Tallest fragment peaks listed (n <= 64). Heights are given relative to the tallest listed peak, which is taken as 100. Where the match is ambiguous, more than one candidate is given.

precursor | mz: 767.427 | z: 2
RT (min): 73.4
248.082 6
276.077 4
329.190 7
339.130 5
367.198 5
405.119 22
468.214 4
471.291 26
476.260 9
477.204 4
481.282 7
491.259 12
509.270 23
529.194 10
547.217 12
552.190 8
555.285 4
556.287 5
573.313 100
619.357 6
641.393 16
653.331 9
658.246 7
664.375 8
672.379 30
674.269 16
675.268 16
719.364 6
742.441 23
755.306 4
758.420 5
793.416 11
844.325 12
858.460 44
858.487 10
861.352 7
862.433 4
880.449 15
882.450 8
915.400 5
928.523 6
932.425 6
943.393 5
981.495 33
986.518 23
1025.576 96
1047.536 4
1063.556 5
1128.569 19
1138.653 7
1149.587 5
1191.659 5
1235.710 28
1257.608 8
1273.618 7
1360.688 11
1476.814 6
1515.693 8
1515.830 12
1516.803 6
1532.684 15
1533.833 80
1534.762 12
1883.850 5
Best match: GPGSPLPWTGLPGAVK
Estimated confidence: 80%
Next best: GPGSPIPWTGLPGAVK (confidence 20%)
The I/L forms fit the peaks equally well.
Assignments for the leading candidate:
248.082 6 [none]
276.077 4 [none]
329.190 7 [none]
339.130 5 [none]
367.198 5 [none]
405.119 22 [none]
468.214 4 [none]
471.291 26 [y(5)]
476.260 9 [none]
477.204 4 [none]
481.282 7 [none]
491.259 12 [b(6)-H2O]
509.270 23 [b(6)]
529.194 10 [none]
547.217 12 [none]
552.190 8 [none]
555.285 4 [none]
556.287 5 [none]
573.313 100 [none]
619.357 6 [none]
641.393 16 [y(7)]
653.331 9 [none]
658.246 7 [none]
664.375 8 [none]
672.379 30 [none]
674.269 16 [none]
675.268 16 [none]
719.364 6 [none]
742.441 23 [y(8)]
755.306 4 [none]
758.420 5 [precursor-H2O²⁺]
793.416 11 [none]
844.325 12 [none]
858.460 44 [none]
858.487 10 [none]
861.352 7 [none]
862.433 4 [none]
880.449 15 [none]
882.450 8 [none]
915.400 5 [none]
928.523 6 [y(9)]
932.425 6 [none]
943.393 5 [none]
981.495 33 [none]
986.518 23 [none]
1025.576 96 [y(10)]
1047.536 4 [none]
1063.556 5 [b(11)]
1128.569 19 [none]
1138.653 7 [y(11)]
1149.587 5 [none]
1191.659 5 [none]
1235.710 28 [y(12)]
1257.608 8 [none]
1273.618 7 [none]
1360.688 11 [none]
1476.814 6 [y(15)]
1515.693 8 [none]
1515.830 12 [none]
1516.803 6 [none]
1532.684 15 [none]
1533.833 80 [precursor]
1534.762 12 [none]
1883.850 5 [none]
Likely interfering peptide: DGPNYQWVPFPGR (2+, m/z 766.87): y(3) (329.19) | y(4) (476.26) | y(5) (573.31) | y(6) (672.38) | b(6) (675.27) | y(7) (858.46) | b(7) (861.35) | y(8) (986.52) | y(9) (1149.59)

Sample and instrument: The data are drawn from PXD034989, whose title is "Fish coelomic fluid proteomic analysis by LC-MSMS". The proteins were cleaved with trypsin. Data acquired on timsTOF Pro.